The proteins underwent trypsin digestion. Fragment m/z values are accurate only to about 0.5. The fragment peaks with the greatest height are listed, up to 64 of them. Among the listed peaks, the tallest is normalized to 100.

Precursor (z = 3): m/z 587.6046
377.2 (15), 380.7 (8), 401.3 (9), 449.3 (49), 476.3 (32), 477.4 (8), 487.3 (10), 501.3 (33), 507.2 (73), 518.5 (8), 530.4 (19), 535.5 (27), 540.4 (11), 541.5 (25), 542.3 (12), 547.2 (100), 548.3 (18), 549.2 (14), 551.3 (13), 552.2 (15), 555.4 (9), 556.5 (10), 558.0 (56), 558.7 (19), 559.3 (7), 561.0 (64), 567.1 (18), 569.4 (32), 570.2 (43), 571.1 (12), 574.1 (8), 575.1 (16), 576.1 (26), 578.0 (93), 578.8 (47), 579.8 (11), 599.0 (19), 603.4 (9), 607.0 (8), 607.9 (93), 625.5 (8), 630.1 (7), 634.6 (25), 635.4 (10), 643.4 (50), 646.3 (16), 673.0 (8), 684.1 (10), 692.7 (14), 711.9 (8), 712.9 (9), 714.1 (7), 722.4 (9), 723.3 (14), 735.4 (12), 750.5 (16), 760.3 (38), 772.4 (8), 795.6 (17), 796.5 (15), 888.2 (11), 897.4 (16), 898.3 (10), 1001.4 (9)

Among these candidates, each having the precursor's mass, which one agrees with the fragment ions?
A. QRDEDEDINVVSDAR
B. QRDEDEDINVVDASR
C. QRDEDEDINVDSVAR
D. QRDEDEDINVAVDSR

Answer: D (QRDEDEDINVAVDSR). The b and y ions that match come to 10 for A, 11 for B, 10 for C and 15 for D.

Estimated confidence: 0.99
Fragment matches: y3 at 377.2, y7++ at 380.7, y4 at 476.3, y4 13C at 477.4, b8++ at 501.3, y5 at 547.2, y5 13C at 548.3, b9++ at 558.0, y10++ at 559.3, b10++ at 607.9, b11++ at 643.4, y6 at 646.3, b12++ at 692.7, b13++ at 750.5, y7 at 760.3, b7 at 888.2, b8 at 1001.4